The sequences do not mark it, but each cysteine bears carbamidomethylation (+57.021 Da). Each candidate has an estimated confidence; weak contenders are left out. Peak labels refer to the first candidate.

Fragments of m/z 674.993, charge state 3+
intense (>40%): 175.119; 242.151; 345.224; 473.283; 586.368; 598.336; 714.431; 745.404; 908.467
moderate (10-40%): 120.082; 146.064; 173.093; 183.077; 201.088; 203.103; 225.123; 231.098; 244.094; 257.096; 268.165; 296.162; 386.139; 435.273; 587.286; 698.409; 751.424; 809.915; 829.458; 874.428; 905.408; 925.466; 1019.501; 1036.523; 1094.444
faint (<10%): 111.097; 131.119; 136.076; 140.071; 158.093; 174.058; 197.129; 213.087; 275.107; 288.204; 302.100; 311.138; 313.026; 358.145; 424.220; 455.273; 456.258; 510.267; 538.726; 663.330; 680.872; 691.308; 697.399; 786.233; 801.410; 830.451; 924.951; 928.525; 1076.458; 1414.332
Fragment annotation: 175.12 y1 | 288.20 y2 | 345.22 y3 | 473.28 y4 | 586.37 y5 | 714.43 y6 | 829.46 y7 | 928.53 y8 | 680.87 y11 2+ | 745.40 y12 2+ | 809.92 y13 2+ | 874.43 y14 2+ | 924.95 y15 2+ | 158.09 y1-NH3 | 455.27 y4-H2O | 456.26 y4-NH3 | 697.40 y6-NH3 | 801.41 y13-NH3 2+ | 203.10 internal-TE-CO | 213.09 internal-TE-H2O | 231.10 internal-TE | 242.15 internal-QL | 244.09 internal-DQ | 120.08 immonium F
Candidates: {"[+43.0058]-MTEEERFEVDQLQGLR": "99%"}
Chemical formula: C84H135N25O31S; Organism: Homo sapiens; Order taken from the database: R6-E8

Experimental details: The sample was taken from Homo sapiens. Fragmented by HCD.